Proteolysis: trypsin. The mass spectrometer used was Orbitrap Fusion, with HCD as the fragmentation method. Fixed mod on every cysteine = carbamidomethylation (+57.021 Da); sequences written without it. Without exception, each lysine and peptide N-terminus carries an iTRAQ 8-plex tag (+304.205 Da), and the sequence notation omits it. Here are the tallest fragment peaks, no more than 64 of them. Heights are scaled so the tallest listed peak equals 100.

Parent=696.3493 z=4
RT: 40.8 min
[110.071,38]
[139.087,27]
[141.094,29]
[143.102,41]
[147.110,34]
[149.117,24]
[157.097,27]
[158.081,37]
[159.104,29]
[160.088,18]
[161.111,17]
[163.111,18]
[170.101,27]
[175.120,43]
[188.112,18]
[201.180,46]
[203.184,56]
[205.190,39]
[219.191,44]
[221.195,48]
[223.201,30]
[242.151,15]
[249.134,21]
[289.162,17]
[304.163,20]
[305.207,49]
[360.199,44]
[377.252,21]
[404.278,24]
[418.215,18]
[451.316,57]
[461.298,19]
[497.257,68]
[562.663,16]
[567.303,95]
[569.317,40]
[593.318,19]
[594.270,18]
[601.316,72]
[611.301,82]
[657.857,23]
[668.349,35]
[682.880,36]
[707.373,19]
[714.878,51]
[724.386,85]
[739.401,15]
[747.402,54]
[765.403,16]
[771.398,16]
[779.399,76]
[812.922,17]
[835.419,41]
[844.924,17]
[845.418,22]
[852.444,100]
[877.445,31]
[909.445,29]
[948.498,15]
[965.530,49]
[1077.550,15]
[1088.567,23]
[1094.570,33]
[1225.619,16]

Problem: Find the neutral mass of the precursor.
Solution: The value is 2781.368 Da, the product of (m/z − 1.00728) and 4.

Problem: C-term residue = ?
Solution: The residue is arginine (R).

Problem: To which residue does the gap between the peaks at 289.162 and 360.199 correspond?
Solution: It works out to 71.037, which fits alanine (A) (residue mass 71.037).

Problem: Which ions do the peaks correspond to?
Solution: y1 (175.120) | y2 (289.162) | y3 (360.199) | y4 (497.257) | y4^2 (249.134) | y5 (611.301) | y6 (724.386) | y7 (852.444) | y8 (965.530) | y9 (1094.570) | b5^2 (593.318) | b8^2 (771.398) | b9^2 (844.924) | b10^2 (909.445) | y5-17 (594.270) | y7-17 (835.419) | y7-17^2 (418.215) | y8-17 (948.498) | y9-17 (1077.550) | imm(H) (110.071) | b9^2 iso1 (845.418)

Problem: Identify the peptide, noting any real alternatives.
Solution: KM(+15.99)EGDLNEM(+15.99)EIQLNHANR
Conf.: very high
Not ruled out: none

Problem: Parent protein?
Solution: Myosin-2 (MYH2, Q9TV63), residues 1621 to 1638 (shared; other genes: 12).